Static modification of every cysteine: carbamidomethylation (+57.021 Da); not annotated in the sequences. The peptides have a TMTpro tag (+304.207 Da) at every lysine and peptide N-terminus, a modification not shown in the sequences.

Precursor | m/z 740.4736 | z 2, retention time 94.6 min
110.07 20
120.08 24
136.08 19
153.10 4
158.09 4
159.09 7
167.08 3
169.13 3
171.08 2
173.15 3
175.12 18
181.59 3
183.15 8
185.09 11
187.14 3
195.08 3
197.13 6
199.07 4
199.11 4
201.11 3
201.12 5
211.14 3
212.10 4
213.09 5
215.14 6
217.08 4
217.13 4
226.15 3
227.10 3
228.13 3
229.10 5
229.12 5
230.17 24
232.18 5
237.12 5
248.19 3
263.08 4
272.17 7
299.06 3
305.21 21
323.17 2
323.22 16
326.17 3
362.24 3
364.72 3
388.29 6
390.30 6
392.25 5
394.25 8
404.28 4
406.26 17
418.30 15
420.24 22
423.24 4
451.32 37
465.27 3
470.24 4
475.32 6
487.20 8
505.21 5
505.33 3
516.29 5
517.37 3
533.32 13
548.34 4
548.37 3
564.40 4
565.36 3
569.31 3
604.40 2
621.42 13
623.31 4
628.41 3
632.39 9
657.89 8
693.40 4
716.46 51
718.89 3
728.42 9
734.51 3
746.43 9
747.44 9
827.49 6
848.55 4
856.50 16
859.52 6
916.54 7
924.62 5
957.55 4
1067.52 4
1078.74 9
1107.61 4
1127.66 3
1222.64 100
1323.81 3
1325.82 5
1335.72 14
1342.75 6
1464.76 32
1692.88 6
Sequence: DLVNIGLK
Probability correct: 99%
Mods: only the fixed ones
Chemical formula: C55[13C]14H120N12[15N]4O18
Mass error: +0.6 ppm
Bond coverage: 7 of 7
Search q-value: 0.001
Taxon: Mus musculus
Neutral mass: 1478.933 Da
Order not fixed by the main ion series: none
Annotation: {"451.32": "y1 +K", "564.40": "y2 +L", "621.42": "y3 +G", "734.51": "y4 +I", "848.55": "y5 +N", "420.24": "b1 +D", "533.32": "b2 +L", "632.39": "b3 +V", "746.43": "b4 +N", "859.52": "b5 +I", "916.54": "b6 +G", "728.42": "b4-H2O", "392.25": "a1", "505.33": "a2", "604.40": "a3", "305.21": "cleaved tag"}

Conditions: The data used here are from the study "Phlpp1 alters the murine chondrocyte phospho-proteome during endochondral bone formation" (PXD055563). Species sampled: Mus musculus. Sample details: material: chondrocytes; extract: total protein (unenriched); fraction: 02. Digestion of the proteins employed trypsin. Acquisition instrument: Orbitrap Fusion Lumos.